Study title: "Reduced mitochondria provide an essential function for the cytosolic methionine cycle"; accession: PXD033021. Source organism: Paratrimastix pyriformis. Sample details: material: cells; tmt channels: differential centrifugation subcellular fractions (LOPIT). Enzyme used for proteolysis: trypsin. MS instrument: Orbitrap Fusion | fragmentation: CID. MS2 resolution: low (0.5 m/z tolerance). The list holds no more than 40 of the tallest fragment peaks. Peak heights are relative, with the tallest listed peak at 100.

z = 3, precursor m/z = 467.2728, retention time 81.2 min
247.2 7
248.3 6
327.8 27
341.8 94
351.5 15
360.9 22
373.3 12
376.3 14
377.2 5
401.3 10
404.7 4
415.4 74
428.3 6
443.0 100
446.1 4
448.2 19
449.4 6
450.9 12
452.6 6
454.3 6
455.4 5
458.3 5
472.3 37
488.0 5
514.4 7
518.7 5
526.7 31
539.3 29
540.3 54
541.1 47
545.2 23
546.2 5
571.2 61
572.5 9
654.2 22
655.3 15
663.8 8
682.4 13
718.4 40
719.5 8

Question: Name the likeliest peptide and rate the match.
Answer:
* [TMT6plex]-FAPHFVVTPR [firm]

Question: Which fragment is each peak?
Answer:
| m/z | ion |
|---|---|
| 341.8 | b4^2+ or y9^3+ |
| 373.3 | y3 |
| 415.4 | b5^2+ |
| 428.3 | y7^2+ |
| 448.2 | b2 |
| 454.3 | y4-18 |
| 472.3 | y4 |
| 514.4 | b7^2+ |
| 545.2 | b3 |
| 546.2 | b3 isotope |
| 571.2 | y5 |
| 682.4 | b4 |
| 718.4 | y6 |
| 719.5 | y6 isotope |

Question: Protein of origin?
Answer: Arsenite methyltransferase (PAPYR_6940, A0ABQ8UHB6), residues 505 to 514.

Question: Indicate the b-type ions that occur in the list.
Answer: b2, b3, b4, b5 and b7.